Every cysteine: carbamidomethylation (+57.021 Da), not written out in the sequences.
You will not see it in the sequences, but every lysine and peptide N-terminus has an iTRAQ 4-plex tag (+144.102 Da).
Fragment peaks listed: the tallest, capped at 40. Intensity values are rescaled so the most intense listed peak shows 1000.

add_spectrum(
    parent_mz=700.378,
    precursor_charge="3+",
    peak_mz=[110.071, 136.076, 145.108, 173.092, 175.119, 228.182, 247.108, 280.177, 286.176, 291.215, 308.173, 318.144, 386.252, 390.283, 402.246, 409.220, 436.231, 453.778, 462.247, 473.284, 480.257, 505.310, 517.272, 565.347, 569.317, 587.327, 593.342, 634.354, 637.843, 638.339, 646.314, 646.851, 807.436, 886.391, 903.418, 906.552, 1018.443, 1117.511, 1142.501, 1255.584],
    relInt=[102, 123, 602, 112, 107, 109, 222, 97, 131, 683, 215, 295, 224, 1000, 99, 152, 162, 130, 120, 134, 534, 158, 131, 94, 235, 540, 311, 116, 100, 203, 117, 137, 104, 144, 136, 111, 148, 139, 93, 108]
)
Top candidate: YTALVDQEEKEDVK
Probability correct: 0.99
Modified residues: only the fixed ones
Matched intensity: 66%
Bond coverage: 10 of 13
Protein match: ATP synthase peripheral stalk subunit d, mitochondrial (Atp5pd, Q9DCX2)
Matched peaks: y_2 = 390.283, y_1 = 291.215, cleaved tag = 145.108, b_3 = 480.257, b_4 = 593.342, b_1 = 308.173, y_8-NH3++ = 638.339, y_3 = 505.310, b_2 = 409.220, y_8++ = 646.851, int. KED = 517.272, int. TAL = 286.176, y_5++ = 453.778, immonium Y = 136.076, b_3-H2O = 462.247, int. EKED = 646.314, y_4 = 634.354, int. TA = 173.092, y_5 = 906.552, b_6 = 807.436, y_8-H2O++ = 637.843, int. EK = 402.246, a_1 = 280.177, a_4 = 565.347

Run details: The biological source of the sample is Mus musculus. Conditions of this sample: material: sperm; itraq mix: Cmtm4 knockout and wild type. Peptides were generated by digestion with trypsin. The instrument in this experiment was Q Exactive.